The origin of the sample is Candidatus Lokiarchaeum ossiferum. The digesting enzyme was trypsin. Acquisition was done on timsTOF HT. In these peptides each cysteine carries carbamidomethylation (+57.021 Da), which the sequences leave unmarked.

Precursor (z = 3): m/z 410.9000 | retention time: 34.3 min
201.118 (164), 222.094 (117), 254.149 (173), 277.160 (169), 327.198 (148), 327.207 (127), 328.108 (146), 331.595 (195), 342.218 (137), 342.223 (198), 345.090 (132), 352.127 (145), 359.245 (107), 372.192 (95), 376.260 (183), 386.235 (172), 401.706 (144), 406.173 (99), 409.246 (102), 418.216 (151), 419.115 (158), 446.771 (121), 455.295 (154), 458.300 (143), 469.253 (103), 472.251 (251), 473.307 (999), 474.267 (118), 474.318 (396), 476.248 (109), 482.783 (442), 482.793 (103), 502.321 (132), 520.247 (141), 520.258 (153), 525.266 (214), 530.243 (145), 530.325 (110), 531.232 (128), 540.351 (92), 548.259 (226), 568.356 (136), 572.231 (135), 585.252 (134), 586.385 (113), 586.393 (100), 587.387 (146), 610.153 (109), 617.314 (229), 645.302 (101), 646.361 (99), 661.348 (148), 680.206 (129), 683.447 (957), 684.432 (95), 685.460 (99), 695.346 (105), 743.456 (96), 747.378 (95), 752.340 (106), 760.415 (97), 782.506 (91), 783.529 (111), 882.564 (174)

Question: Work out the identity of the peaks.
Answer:
int(GPV) 254.149
y6++ 342.223
b3 352.127
y3 376.260
int(PLPT) 409.246
y4-H2O 455.295
y4 473.307
a5 520.258
b5-H2O 530.243
b5 548.259
y5 586.393
a6 617.314
b6 645.302
y6 683.447
y7 782.506

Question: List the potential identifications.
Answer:
  MYGPVPLPTKK (99%)